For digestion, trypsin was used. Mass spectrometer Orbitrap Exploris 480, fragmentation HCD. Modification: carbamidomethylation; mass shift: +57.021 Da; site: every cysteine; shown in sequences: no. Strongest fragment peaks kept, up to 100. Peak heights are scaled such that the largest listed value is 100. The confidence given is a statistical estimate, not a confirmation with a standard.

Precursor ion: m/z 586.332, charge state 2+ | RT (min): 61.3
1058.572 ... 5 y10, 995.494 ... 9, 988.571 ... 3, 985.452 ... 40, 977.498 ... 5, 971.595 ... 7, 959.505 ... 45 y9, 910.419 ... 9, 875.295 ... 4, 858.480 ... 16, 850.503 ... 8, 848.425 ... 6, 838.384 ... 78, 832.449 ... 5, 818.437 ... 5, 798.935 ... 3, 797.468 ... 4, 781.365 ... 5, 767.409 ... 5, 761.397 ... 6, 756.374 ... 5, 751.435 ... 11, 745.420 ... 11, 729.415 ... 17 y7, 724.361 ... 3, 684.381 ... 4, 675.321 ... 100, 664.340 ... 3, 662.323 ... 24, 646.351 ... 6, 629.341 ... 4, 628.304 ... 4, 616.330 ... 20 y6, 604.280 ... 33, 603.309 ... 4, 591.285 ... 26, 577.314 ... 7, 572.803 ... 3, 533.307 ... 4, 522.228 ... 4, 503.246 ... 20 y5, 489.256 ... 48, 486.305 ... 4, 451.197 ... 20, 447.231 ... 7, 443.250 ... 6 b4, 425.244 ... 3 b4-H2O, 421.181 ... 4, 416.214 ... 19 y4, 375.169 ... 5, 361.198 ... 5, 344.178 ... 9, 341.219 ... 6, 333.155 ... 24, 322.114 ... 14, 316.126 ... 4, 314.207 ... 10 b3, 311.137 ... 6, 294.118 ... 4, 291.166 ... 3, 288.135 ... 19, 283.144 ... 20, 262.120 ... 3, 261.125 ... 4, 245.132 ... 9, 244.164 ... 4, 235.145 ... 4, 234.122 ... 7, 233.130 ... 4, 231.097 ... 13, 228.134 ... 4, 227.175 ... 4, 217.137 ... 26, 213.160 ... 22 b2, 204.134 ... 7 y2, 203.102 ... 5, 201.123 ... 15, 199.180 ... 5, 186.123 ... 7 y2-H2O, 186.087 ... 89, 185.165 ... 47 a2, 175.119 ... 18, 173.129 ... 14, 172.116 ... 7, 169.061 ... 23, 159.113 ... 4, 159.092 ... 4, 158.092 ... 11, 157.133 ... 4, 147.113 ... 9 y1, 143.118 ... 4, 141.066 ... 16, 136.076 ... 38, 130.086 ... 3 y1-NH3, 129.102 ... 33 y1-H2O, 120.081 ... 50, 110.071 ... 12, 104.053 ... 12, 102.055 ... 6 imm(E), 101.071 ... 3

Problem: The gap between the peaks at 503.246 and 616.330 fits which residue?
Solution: Peak-to-peak difference 113.084; matches leucine or isoleucine (L/I), residue mass 113.084.

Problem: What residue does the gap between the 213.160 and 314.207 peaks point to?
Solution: Gap of 101.047 observed, consistent with residue mass 101.048 for threonine (T).

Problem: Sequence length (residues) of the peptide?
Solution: Its length is 11 residues.

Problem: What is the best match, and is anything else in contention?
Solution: IVTEIISPDGK [0.99]
Apparently also in the isolation window: ANFYADGAWR, 2+, precursor 585.77. Ions: y1 = 175.119, b2 = 186.087, b3 = 333.155, y2 = 361.198, y4 = 489.256, y5 = 604.280, y6 = 675.321, y7 = 838.384, y8 = 985.452